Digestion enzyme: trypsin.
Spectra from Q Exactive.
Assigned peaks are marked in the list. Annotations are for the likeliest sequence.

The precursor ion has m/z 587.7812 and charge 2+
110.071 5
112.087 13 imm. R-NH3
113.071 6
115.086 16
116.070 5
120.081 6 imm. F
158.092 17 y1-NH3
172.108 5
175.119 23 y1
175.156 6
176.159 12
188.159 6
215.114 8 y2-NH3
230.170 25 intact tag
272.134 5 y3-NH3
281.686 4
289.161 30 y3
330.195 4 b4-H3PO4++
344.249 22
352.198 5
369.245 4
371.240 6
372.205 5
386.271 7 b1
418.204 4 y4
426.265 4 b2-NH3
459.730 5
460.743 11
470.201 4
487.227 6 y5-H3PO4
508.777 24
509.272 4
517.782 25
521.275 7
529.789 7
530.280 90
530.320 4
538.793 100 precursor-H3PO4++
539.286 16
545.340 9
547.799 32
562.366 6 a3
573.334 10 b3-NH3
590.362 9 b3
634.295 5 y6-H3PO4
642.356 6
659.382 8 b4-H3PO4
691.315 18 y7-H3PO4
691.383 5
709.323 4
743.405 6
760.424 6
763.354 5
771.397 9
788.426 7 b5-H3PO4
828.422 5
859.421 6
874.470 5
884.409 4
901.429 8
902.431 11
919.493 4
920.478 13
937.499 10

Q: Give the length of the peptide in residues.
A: It has 8 residues.

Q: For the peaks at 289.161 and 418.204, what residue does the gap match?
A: The gap equals 129.043 and corresponds to glutamate (E), which has a residue mass of 129.043.

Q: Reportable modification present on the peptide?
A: Yes, this peptide has a TMT 6/10/11-plex tag on the N-terminus and phosphorylation on S4.

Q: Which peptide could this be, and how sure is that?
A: [+229.1629]-RGFS[+79.9663]EGGR
Certainty: confident

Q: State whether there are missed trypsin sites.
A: 1: after R1.

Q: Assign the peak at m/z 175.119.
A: Peak m/z 175.119 -> y1: the last residue (R), charge 1+.

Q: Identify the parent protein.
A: Sarcoplasmic/endoplasmic reticulum calcium ATPase regulator ARLN (ARLN, Q8WVX3), residues 18 to 25.

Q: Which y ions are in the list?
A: y1, y3 and y4.